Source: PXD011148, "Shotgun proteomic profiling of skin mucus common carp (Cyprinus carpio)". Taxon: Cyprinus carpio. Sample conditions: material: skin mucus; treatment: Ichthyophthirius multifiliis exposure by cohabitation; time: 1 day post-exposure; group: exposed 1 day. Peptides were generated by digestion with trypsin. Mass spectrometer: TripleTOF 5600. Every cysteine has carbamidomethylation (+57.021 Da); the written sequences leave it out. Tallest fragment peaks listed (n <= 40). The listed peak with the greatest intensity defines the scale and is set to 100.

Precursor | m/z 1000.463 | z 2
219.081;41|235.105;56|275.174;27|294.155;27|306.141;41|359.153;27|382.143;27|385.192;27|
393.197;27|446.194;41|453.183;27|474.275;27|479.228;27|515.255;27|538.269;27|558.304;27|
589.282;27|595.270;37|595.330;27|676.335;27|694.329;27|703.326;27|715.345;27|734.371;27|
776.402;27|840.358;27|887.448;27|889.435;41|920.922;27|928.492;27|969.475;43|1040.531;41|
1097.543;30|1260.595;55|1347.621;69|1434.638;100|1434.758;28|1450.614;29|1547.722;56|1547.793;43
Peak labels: y5 = 595.270; y6 +V = 694.329; y8 +FQ = 969.475; y9 +Q = 1097.543; y10 +Y = 1260.595; y11 +S = 1347.621; y12 +S = 1434.638; y13 +L = 1547.722; b2 +YA = 235.105; b3 +A = 306.141; b4 +M(ox) = 453.183; y6-H2O = 676.335
Candidates, best first:
1) YAAM(ox)LSSYQFQVTSMEK 99%
Modified residues: oxidation on M4; Elemental formula: C88H134N20O29S2; Calculated mass: 1998.9067 Da; Explained intensity: 40%; Protein match: Keratin 17 (LOC109112079, A0A8C2KJT0); Position in protein: 359-375; Taxon: Cyprinus carpio; Observed mass: 1998.911 Da